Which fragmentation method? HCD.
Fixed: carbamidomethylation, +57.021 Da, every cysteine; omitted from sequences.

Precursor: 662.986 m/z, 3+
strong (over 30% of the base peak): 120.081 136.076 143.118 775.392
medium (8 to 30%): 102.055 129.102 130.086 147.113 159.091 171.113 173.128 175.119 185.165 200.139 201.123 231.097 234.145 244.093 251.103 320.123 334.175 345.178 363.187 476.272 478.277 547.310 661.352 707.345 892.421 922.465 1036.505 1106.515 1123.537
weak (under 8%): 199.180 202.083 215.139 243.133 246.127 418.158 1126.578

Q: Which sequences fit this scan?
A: GLYSSENISNFNNALESK (confidence 99%)

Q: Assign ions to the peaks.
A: imm. E = 102.055 | imm. F = 120.081 | y(1)-18 = 129.102 | y(1)-17 = 130.086 | imm. Y = 136.076 | a(2) = 143.118 | y(1) = 147.113 | b(2) = 171.113 | internal IS-28 = 173.128 | internal IS = 201.123 | internal SN = 202.083 | internal LE-28 = 215.139 | y(2) = 234.145 | internal LE = 243.133 | internal EN = 244.093 | internal YS = 251.103 | b(3) = 334.175 | y(3)-18 = 345.178 | y(3) = 363.187 | internal SSEN = 418.158 | y(4) = 476.272 | y(5) = 547.310 | y(6) = 661.352 | y(7) = 775.392 | y(8) = 922.465 | y(9) = 1036.505 | y(10)-17 = 1106.515 | y(10) = 1123.537

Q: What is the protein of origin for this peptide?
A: PDZ and LIM domain protein 1 (PDLIM1, O00151), residues 149 to 166.

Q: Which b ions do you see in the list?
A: b2 and b3.